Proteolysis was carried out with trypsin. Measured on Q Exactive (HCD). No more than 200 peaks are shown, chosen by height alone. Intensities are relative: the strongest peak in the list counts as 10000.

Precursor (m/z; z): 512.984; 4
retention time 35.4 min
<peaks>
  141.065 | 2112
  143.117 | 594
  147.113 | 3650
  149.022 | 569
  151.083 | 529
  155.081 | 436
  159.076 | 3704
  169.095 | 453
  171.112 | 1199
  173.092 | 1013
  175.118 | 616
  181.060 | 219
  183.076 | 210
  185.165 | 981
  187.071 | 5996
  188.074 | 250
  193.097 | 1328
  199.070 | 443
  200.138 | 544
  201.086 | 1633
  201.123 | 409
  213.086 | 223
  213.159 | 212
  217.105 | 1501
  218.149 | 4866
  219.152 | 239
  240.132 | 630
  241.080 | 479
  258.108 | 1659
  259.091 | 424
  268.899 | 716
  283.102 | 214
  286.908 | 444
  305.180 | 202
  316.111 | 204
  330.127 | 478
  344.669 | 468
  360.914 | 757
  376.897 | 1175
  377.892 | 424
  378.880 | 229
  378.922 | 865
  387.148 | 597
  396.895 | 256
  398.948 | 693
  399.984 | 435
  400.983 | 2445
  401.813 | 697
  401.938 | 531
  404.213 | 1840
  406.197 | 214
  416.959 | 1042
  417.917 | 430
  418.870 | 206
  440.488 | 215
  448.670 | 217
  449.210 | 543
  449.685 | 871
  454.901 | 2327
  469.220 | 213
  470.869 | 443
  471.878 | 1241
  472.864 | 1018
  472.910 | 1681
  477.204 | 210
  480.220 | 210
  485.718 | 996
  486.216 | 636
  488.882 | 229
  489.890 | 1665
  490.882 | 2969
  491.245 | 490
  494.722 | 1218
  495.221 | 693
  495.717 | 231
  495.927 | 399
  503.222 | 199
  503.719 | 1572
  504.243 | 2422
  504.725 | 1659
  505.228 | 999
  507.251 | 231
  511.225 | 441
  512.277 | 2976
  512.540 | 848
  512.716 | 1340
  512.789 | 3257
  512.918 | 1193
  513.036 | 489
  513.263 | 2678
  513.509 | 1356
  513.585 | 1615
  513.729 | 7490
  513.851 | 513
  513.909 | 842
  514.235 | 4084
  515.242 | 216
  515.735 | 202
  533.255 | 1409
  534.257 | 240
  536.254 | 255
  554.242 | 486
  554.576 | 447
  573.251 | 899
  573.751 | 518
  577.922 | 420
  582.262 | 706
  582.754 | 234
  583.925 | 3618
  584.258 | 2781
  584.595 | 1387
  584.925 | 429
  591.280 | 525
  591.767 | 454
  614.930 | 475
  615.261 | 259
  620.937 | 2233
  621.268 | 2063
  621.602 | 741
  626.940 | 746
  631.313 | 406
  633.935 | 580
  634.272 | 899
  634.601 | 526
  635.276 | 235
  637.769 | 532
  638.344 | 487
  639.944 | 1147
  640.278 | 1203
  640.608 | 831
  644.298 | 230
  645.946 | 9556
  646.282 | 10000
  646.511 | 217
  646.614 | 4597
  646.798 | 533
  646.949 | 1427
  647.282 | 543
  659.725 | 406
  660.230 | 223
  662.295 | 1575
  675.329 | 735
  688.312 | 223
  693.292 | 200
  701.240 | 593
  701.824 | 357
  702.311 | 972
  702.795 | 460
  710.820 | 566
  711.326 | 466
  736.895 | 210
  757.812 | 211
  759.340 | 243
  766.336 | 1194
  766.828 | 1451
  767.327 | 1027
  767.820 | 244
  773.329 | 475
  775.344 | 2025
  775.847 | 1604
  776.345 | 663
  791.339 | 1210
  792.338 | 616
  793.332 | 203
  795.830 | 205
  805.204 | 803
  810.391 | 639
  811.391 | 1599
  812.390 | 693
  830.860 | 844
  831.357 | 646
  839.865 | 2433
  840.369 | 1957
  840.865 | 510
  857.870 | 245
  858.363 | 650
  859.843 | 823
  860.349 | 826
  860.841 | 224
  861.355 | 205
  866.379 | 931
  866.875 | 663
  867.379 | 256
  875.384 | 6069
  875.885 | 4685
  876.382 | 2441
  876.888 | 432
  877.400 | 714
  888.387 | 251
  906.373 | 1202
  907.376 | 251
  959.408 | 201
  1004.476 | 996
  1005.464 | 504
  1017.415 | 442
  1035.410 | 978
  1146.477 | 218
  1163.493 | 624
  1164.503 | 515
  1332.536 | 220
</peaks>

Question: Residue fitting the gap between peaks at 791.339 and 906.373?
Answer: The match is aspartate (D): gap 115.034, residue mass 115.027.

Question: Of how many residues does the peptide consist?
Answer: The peptide is 18 residues long.

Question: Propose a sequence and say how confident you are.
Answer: IGEAEEEKKEDEEEGEAK
Certainty: very high, 99%
Other contenders: none

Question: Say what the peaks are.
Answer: 147.11 [y1 +K], 218.15 [y2 +A], 404.21 [y4 +GE], 533.26 [y5 +E], 662.30 [y6 +E], 791.34 [y7 +E], 906.37 [y8 +D], 1035.41 [y9 +E], 1163.49 [y10 +K], 710.82 [y12^2 +EK], 775.34 [y13^2 +E], 839.87 [y14^2 +E], 875.38 [y15^2 +A], 583.93 [y15^3], 626.94 [y16^3 +E], 645.95 [y17^3 +G], 171.11 [b2 +IG], 200.14 [y2-H2O], 201.12 [y2-NH3], 773.33 [y7-H2O], 1146.48 [y10-NH3], 573.25 [y10-H2O^2], 701.82 [y12-H2O^2], 702.31 [y12-NH3^2], 766.34 [y13-H2O^2], 766.83 [y13-NH3^2], 830.86 [y14-H2O^2], 866.38 [y15-H2O^2], 959.41 [y17-H2O^2], 143.12 [a2], 159.08 [int. GE-CO], 173.09 [int. EA-CO], 183.08 [int. EA-H2O], 187.07 [int. GE], 201.09 [int. EA], 241.08 [int. EE-H2O], 258.11 [int. GEA], 259.09 [int. EE], 316.11 [int. EEG], 330.13 [int. EAE], 387.15 [int. GEAE], 188.07 [int. GE isotope], 219.15 [y2 isotope], 534.26 [y5 isotope], 573.75 [y10-H2O^2 isotope], 584.26 [y15^3 isotope], 584.60 [y15^3 2nd isotope], 584.93 [y15^3 3rd isotope], 646.28 [y17^3 isotope], 646.61 [y17^3 2nd isotope], 646.95 [y17^3 3rd isotope], 711.33 [y12^2 isotope], 767.33 [y13-NH3^2 isotope], 775.85 [y13^2 isotope], 776.35 [y13^2 2nd isotope], 792.34 [y7 isotope], 831.36 [y14-H2O^2 isotope], 840.37 [y14^2 isotope], 840.87 [y14^2 2nd isotope], 866.88 [y15-H2O^2 isotope], 867.38 [y15-H2O^2 2nd isotope], 875.89 [y15^2 isotope], 876.38 [y15^2 2nd isotope], 876.89 [y15^2 3rd isotope], 907.38 [y8 isotope], 1164.50 [y10 isotope]

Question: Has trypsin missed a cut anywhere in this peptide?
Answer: Cleavage did not occur after K8 and K9; the total is 2.